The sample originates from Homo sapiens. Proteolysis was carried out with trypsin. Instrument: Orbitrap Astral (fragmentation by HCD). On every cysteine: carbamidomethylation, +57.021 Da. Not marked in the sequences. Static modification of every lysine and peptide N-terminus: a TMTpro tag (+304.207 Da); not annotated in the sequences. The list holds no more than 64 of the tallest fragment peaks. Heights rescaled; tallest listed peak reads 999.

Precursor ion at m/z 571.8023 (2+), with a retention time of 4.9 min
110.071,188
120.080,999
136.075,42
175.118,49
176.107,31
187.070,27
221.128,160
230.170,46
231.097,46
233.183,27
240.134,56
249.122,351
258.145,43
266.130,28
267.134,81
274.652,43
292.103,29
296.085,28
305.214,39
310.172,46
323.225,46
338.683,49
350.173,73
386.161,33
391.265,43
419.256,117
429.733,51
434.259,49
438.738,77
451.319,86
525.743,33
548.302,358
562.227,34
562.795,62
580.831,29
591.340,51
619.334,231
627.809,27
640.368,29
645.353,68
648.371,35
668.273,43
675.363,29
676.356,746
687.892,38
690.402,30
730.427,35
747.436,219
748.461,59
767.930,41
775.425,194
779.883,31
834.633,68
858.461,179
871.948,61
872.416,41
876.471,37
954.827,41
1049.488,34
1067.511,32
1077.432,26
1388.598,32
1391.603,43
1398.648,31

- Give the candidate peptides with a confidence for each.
  #1 NEAGVTFT (99%)

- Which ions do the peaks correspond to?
  120.080 (imm. F), 240.134 (int GVT-H2O), 249.122 (y2-H2O), 258.145 (int GVT), 267.134 (y2), 305.214 (cleaved tag), 350.173 (y3-H2O), 391.265 (a1), 419.256 (b1), 548.302 (b2), 562.795 (precursor-H2O 2+), 591.340 (a3), 619.334 (b3), 676.356 (b4), 775.425 (b5), 858.461 (b6-H2O), 876.471 (b6)